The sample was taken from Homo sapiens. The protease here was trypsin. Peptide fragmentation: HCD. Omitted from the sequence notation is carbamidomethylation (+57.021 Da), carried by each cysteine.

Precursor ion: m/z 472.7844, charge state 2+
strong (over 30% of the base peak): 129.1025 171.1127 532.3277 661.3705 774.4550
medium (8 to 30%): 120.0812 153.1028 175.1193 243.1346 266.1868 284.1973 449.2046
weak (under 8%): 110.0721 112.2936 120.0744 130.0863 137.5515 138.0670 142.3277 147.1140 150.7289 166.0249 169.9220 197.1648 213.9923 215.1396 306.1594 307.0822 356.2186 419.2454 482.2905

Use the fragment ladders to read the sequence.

Precursor: m/z 472.7844; charge: 2+; neutral mass: 943.554 Da.

y fragments, read from the C-terminus, starting with one water and one proton (19.018):
y1 175.1193: +156.1015 = R
y2 306.1594: +131.0401 = M
y3 419.2454: +113.0860 = L/I
y4 532.3277: +113.0823 = L/I
y5 661.3705: +129.0428 = E
y6 774.4550: +113.0845 = L/I
Final y -> MH+: 170.11 = a gap, perhaps A + V, or G + L/I

b fragments, read from the N-terminus, starting with one proton (1.007):
b? 171.1127: +170.1054 = a gap, perhaps A + V, or G + L/I
b? 284.1973: +113.0846 = L/I

What the steps support is [170.1054]LELLMR; they leave the rest open. Read L as L or I.

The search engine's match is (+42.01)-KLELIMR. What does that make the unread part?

(+42.01)-K weighs 170.106, for the gap of 170.1054.
The peptide's calculated mass is 943.552 Da.

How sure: near certain
Annotation: b1 171.11; y1 175.12; int. LE-CO 215.14; int. LE 243.13; b2-H2O 266.19; b2 284.20; y2 306.16; int. LEL 356.22; y3 419.25; y4 532.33; y5 661.37; y6 774.46